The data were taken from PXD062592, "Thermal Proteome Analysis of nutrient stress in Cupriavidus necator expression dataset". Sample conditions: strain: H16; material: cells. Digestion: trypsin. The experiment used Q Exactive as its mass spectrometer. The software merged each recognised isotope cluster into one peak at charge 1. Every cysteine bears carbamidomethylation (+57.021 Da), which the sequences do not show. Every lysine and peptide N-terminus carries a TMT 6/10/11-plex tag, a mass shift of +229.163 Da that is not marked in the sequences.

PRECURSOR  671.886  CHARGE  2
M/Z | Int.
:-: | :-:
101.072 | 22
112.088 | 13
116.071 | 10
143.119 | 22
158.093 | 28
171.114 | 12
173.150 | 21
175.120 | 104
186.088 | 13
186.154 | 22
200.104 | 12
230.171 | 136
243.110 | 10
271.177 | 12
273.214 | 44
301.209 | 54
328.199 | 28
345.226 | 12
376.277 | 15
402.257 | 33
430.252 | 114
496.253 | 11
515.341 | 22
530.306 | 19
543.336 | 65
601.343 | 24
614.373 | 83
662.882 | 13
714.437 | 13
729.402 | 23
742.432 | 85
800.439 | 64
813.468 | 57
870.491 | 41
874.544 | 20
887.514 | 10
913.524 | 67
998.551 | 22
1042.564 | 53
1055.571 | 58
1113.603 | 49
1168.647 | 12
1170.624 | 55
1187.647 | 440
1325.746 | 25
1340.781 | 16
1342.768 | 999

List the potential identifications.
AEIAQAGQGIR
Posterior probability: 0.99
Alternative assignments: nothing close

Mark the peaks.
precursor 1342.768; whole tag 230.171; b2 430.252; y1 175.120; b5 742.432; b4 614.373; y9 913.524; b3 543.336; y8 800.439; b9 1055.571; b6 813.468; b1 301.209; y10 1042.564; a1 273.214; b7 870.491; a2 402.257; y1-NH3 158.093; y3-NH3 328.199; y6 601.343; y7 729.402; Q immonium 101.072; b8 998.551; a3 515.341; y5 530.306; R-NH3 immonium 112.088; a5 714.437; precursor-H2O²⁺ 662.882; y2-NH3 271.177; y3 345.226; b10 1168.647; int(GQG) 243.110

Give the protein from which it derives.
D-beta-hydroxybutyrate dehydrogenase (hbdH1, Q9X6U2), residues 44 to 54.

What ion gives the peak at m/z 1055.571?
What appears at m/z 1055.571 is b9, namely the first 9 residues (AEIAQAGQG), charge 1+.

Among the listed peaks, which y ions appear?
y1, y3, y5, y6, y7, y8, y9 and y10.